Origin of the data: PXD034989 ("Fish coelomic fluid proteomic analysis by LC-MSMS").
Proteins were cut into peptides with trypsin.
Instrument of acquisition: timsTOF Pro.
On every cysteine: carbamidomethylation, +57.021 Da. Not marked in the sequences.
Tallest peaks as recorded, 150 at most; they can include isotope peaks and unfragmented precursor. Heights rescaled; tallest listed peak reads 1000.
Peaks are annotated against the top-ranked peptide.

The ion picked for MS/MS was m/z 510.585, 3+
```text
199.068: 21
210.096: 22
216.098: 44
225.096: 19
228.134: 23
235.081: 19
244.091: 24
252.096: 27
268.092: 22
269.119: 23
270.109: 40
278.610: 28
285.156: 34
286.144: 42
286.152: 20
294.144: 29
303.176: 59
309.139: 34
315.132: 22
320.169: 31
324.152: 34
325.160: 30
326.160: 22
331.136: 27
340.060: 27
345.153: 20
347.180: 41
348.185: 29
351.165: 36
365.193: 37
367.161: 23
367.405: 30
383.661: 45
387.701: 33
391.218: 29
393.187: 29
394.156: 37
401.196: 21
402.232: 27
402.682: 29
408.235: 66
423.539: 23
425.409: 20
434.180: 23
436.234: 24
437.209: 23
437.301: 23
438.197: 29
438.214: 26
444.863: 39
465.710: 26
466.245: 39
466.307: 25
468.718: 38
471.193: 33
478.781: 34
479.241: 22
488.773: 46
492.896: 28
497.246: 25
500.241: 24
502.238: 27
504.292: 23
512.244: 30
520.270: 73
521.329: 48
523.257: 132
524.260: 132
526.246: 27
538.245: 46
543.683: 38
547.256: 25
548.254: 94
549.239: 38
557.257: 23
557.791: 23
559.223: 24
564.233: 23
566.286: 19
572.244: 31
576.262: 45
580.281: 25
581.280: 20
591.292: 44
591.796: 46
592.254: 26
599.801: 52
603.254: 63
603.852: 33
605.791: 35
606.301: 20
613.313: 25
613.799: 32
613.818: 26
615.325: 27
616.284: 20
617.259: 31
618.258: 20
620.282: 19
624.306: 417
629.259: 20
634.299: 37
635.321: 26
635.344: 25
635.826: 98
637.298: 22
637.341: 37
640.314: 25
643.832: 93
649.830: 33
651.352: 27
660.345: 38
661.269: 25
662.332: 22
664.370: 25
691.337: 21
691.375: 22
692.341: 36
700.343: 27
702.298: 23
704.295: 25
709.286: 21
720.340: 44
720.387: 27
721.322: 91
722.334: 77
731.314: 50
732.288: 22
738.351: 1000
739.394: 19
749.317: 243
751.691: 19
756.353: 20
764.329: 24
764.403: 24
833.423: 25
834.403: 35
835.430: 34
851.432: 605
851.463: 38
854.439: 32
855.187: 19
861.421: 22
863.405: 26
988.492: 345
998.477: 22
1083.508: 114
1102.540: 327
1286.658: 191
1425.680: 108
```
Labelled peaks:
y2 303.176
y3 466.245
y4 523.257
y5 624.306
y6 738.351
y7 851.432
y8 988.492
y9 1102.540
y11 1286.658
y11^2 643.832
b2 244.091
b3 315.132
y2-NH3 286.152
y5-H2O 606.301
y6-H2O 720.340
y6-NH3 721.322
y7-H2O 833.423
y7-NH3 834.403
y10-NH3^2 599.801
y11-NH3^2 635.321
b7-H2O^2 387.701
a2 216.098
int(IN) 228.134
int(INH) 365.193
Peptide: NEAINHINTGYQR (confident, 99%)
Mods: none | Chemical formula: C64H100N22O22 | Calculated monoisotopic mass: 1528.7383 Da | Observed mass: 1528.733 Da | Residues whose order the peaks leave open: N1-E2, Q12-R13